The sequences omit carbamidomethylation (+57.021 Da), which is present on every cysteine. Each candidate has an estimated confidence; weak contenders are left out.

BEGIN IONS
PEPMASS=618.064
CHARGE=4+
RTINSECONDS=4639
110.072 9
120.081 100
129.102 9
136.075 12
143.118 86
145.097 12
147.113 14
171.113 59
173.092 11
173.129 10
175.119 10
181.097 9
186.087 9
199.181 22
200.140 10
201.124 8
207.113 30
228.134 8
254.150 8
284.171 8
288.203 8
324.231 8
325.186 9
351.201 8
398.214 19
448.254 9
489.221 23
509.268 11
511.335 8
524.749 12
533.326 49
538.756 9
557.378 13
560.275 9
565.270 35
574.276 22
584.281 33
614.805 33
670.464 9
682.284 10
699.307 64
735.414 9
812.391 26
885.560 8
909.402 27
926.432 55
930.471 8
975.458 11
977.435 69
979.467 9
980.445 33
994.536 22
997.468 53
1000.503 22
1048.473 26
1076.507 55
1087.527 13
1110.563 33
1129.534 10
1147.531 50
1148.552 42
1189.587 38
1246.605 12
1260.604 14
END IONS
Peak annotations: 120.08 imm(F) | 143.12 a2 | 699.31 y6 | 171.11 b2 | 926.43 y8 | 997.47 y9 | 1147.53 b10 | 565.27 b10-H2O++ | 1110.56 y10 | 584.28 y5 | 980.45 y9-NH3 | 614.81 b11-H2O++ | 909.40 y8-NH3 | 812.39 y7 | 574.28 b10++ | 398.21 y3 | 147.11 y1 | 145.10 internal AT-CO | 1246.61 b11 | 173.09 internal AT | 1129.53 b10-H2O | 682.28 y6-NH3 | 200.14 internal NL-CO | 129.10 y1-H2O | 325.19 b4-H2O | 186.09 internal AN | 979.47 y9-H2O | 110.07 imm(H) | 254.15 b3-H2O | 228.13 internal NL | 284.17 y2
Candidate: VATAFRQEEDVIIANLDADNHK
P(correct): 0.99
PTMs: none | Elemental formula: C106H169N31O37 | Theoretical neutral mass: 2468.2296 Da | Matched intensity: 59% | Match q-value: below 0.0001 | Taxon: Solanum lycopersicum

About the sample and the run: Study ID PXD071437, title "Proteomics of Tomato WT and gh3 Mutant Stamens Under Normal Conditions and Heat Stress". The sample under study is from Solanum lycopersicum. Experimental condition: strain: Micro-Tom; material: stamens from 10 mm floral buds. The digest was prepared with trypsin. Tandem mass spectra were obtained on Q Exactive.